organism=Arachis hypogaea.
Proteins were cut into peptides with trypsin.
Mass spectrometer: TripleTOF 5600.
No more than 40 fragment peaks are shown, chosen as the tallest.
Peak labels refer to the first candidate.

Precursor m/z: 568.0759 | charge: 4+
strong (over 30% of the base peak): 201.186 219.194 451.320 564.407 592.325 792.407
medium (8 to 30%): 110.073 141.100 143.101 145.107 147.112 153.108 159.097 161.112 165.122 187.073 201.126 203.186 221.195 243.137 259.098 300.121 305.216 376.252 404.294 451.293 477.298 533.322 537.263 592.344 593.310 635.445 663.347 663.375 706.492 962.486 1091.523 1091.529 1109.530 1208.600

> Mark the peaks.
187.073 internal DA, 243.137 internal LE, 305.216 cleaved tag, 376.252 b1+, 451.320 y1+, 477.298 b2+, 564.407 y2+, 592.325 b3+, 635.445 y3+, 792.407 b5+, 962.486 b7-H2O+, 1091.523 b8-H2O+, 1109.530 b8+, 1208.600 b9+

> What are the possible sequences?
- [+304.2054]-ATDAESTEVILEAALK[+304.2054] (99%)

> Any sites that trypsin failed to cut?
No missed cleavages.

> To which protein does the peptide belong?
Pyruvate kinase (Ahy_A05g023588, A0A445D3V5), residues 463 to 478 (not unique: other genes encoding it, 1).

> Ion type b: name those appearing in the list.
b1, b2, b3, b5, b8 and b9.

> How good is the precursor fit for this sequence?
Computed m/z 568.0741, giving +3.1 ppm error.